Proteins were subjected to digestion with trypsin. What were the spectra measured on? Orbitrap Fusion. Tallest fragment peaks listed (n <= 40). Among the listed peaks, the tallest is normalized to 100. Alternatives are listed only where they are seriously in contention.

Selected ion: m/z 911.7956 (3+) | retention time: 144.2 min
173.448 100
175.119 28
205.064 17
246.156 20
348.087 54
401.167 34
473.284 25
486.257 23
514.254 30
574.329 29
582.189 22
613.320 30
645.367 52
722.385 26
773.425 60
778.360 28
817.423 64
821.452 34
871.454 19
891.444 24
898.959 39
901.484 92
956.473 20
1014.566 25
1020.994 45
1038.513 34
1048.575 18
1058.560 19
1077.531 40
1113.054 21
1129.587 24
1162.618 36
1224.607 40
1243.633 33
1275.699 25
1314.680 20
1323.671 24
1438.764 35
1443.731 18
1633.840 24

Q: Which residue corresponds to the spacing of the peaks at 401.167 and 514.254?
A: Delta = 113.087; match: leucine or isoleucine (L/I) (residue mass 113.084).

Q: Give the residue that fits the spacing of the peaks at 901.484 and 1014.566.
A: A difference of 113.082 is observed; it matches leucine or isoleucine (L/I), residue mass 113.084.

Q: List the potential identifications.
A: AAEEIVFETVTTGAANDIQQATNLAR
P(correct): 0.99

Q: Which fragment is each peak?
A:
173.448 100 unassigned
175.119 28 y1
205.064 17 unassigned
246.156 20 y2
348.087 54 unassigned
401.167 34 b4
473.284 25 y4
486.257 23 a5
514.254 30 b5
574.329 29 y5
582.189 22 unassigned
613.320 30 b6
645.367 52 y6
722.385 26 unassigned
773.425 60 y7
778.360 28 unassigned
817.423 64 unassigned
821.452 34 unassigned
871.454 19 unassigned
891.444 24 unassigned
898.959 39 unassigned
901.484 92 y8
956.473 20 unassigned
1014.566 25 y9
1020.994 45 unassigned
1038.513 34 unassigned
1048.575 18 unassigned
1058.560 19 unassigned
1077.531 40 unassigned
1113.054 21 unassigned
1129.587 24 y10
1162.618 36 unassigned
1224.607 40 unassigned
1243.633 33 y11
1275.699 25 unassigned
1314.680 20 y12
1323.671 24 unassigned
1438.764 35 unassigned
1443.731 18 unassigned
1633.840 24 unassigned

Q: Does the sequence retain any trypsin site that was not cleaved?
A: It has none.

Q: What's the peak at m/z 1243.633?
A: The ion y11 accounts for m/z 1243.633: the last 11 residues (NDIQQATNLAR), charge 1+.